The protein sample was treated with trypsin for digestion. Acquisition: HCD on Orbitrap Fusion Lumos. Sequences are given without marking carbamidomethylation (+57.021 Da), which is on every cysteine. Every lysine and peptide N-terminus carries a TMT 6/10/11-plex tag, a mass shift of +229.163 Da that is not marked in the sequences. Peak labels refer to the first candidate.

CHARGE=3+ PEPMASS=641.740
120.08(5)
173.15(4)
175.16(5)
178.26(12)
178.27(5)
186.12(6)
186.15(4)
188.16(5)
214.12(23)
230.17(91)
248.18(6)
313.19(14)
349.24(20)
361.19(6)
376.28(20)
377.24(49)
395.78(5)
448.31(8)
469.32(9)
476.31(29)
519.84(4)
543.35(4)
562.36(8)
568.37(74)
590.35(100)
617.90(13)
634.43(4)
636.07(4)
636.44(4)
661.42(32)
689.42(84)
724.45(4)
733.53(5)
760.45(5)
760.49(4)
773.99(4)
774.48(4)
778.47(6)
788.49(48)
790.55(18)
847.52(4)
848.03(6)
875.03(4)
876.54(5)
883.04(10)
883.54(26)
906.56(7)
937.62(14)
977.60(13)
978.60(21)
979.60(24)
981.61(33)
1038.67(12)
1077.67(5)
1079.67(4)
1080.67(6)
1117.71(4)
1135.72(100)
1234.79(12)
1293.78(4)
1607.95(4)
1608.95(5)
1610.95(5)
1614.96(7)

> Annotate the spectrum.
120.08: immonium F, 186.12: internal VN-28, 214.12: internal VN, 230.17: whole tag, 313.19: internal VNV, 349.24: a1, 376.28: y1, 377.24: b1, 395.78: y3^2+, 448.31: a2, 469.32: y4^2+, 476.31: b2, 519.84: y5^2+, 562.36: a3, 568.37: y6^2+, 590.35: b3, 617.90: y7^2+, 636.07: p-17^3+, 661.42: a4, 689.42: b4, 724.45: y9^2+, 733.53: y2, 760.45: internal PTFGK, 760.49: a5, 773.99: y10^2+, 788.49: b5, 790.55: y3, 937.62: y4, 1038.67: y5, 1117.71: y6-18, 1135.72: y6, 1234.79: y7

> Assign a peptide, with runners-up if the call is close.
FVNVVPTFGKK
Estimated probability: 0.99

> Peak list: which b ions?
b1, b2, b3, b4 and b5.

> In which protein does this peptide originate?
Small ribosomal subunit protein eS30 (FAU, P62860), residues 42 to 52 (other genes whose proteins hold it: 2).